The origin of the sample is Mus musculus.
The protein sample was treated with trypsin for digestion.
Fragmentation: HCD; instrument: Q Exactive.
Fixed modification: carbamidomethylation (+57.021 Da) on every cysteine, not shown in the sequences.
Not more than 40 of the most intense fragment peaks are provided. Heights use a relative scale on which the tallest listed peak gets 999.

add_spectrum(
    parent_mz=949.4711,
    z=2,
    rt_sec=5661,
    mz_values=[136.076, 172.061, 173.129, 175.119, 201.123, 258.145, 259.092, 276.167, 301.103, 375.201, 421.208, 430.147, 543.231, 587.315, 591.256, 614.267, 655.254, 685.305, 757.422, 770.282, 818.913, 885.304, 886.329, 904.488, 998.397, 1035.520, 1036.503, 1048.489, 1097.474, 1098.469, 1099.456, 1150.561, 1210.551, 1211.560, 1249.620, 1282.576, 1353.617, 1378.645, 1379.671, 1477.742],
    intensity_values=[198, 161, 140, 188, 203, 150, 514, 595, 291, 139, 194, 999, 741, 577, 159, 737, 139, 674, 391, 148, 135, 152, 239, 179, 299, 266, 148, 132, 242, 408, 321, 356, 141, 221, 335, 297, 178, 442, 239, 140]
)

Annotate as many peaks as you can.
175.12 = y1; 276.17 = y2; 587.32 = y5; 757.42 = y7; 904.49 = y8; 1035.52 = y9; 1150.56 = y10; 1249.62 = y11; 1477.74 = y13; 258.15 = b3; 421.21 = b4; 136.08 = immonium Y

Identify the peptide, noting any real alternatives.
1) VGTYVEVDMFGLPVDTR | 0.98

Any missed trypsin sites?
Zero.

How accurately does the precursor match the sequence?
m/z calculated: 949.4719. Resulting error: -0.8 ppm.

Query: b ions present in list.
b3 and b4.